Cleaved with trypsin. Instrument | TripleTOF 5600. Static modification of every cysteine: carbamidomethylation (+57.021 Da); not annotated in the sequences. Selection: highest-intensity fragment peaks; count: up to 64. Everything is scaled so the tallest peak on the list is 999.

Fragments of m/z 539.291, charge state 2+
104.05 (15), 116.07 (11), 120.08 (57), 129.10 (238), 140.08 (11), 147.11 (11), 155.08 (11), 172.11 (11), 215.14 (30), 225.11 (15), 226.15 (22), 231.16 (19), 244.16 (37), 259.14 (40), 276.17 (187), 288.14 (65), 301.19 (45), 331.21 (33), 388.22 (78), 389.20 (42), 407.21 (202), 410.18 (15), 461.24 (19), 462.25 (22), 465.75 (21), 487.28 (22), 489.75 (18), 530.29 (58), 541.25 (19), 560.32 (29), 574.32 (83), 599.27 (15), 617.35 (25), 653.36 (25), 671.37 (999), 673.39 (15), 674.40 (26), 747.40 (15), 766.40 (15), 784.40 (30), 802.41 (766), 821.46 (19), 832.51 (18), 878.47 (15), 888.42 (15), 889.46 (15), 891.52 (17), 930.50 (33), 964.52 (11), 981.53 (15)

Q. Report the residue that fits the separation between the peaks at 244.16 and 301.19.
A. Here the gap is 57.03, a match for glycine (G) with its residue mass of 57.02.

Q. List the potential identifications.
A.
#1 FKMPSVSGPK [very high, 99%]

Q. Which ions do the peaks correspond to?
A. 104.05 -> imm M; 120.08 -> imm F; 129.10 -> y1-H2O; 147.11 -> y1; 155.08 -> int GP; 226.15 -> y2-H2O; 244.16 -> y2; 259.14 -> b2-NH3; 276.17 -> b2; 301.19 -> y3; 388.22 -> y4; 389.20 -> b7 2+; 407.21 -> b3; 465.75 -> y9 2+; 574.32 -> y6; 653.36 -> y7-H2O; 671.37 -> y7; 784.40 -> y8-H2O; 802.41 -> y8; 930.50 -> y9

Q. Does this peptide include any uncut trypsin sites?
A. Yes: after K2 (1 in all).

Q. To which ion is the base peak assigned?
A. The peak at m/z 671.37 comes from y7, that is, the last 7 residues (PSVSGPK), charge 1+.

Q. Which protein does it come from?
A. LOW QUALITY PROTEIN: neuroblast differentiation-associated protein AHNAK-like (LOC109077176, A0A9R0ADB4), residues 936 to 945; it is shared, with other genes numbering 5.

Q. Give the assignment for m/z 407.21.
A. The signal at m/z 407.21 corresponds to b3, namely the first 3 residues (FKM), charge 1+.